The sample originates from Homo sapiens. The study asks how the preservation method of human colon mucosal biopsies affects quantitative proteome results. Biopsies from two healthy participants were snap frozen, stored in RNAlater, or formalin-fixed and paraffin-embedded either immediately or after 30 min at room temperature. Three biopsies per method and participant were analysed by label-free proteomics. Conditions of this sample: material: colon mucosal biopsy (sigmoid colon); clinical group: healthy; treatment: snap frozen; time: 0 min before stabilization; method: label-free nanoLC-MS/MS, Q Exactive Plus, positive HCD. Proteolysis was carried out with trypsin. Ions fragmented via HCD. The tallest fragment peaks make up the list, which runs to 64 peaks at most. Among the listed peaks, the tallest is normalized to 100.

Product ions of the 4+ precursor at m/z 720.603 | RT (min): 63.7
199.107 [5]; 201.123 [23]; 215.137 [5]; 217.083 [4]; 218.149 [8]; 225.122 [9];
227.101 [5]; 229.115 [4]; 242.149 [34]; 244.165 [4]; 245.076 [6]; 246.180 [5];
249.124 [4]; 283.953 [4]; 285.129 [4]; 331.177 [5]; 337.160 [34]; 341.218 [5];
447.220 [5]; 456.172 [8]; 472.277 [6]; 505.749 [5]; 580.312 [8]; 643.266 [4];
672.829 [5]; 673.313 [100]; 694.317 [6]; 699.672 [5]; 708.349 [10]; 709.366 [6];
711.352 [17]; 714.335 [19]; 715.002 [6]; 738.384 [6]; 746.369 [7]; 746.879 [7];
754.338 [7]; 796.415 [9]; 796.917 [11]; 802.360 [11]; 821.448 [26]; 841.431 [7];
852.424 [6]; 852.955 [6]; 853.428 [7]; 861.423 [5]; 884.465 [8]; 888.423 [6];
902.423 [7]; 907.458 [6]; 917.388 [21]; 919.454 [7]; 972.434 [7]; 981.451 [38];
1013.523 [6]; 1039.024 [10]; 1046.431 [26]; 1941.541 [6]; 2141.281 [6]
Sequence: LQVTEHLPEKIESSLQEDEPENDAK via the M+1 peak [90%]
Elemental formula: C122H196N32O48
Monoisotopic mass: 2877.3880 Da
Intensity explained: 58%
Protein's organism: Homo sapiens
Identified fragments: 199.11 (int(PE-CO)) | 201.12 (y2-NH3) | 217.08 (int(ES)) | 218.15 (y2) | 225.12 (b2-NH3) | 227.10 (int(PE)) | 242.15 (b2) | 245.08 (int(ED)) | 337.16 (y6++) | 341.22 (b3) | 447.22 (y4) | 456.17 (int(PEND)) | 673.31 (y6) | 796.42 (b14++) | 796.92 (b14++ 13C) | 802.36 (y7) | 821.45 (b7) | 852.96 (b15++) | 917.39 (y8) | 972.43 (y17-NH3++) | 1039.02 (b18++) | 1046.43 (y9)